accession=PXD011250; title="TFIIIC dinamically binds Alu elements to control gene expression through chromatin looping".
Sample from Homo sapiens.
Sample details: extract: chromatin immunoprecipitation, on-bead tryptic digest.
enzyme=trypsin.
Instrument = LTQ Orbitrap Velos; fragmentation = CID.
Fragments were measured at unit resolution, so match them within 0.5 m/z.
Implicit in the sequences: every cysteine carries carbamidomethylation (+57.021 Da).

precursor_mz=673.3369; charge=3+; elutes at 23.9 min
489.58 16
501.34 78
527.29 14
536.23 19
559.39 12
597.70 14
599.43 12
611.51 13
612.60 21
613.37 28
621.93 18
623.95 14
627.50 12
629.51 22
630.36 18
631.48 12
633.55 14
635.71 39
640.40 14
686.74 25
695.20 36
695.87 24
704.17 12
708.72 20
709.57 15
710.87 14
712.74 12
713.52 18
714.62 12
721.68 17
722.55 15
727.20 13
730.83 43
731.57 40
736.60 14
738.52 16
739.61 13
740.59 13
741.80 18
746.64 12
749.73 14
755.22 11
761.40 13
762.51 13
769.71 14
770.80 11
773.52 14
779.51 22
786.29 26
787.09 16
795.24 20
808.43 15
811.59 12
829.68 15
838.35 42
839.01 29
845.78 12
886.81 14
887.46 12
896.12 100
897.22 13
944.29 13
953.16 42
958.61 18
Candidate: LNDSQAPKADAQQN(+0.98)KFNK (prob. 0.75) or LNDSQAPKADAQQ(+0.98)NKFNK (prob. 0.10) or LNDSQAPKADAQQNKFN(+0.98)K (prob. 0.10)
Species: Staphylococcus aureus; Observed mass: 2016.989 Da
Peak annotations (best match):
- b6, 629.51
- y17(3+), 635.71
- y12(2+), 695.20
- y13(2+), 730.83
- y6, 779.51
- y14(2+), 795.24
- y15(2+), 838.35
- y16(2+), 896.12
- y17(2+), 953.16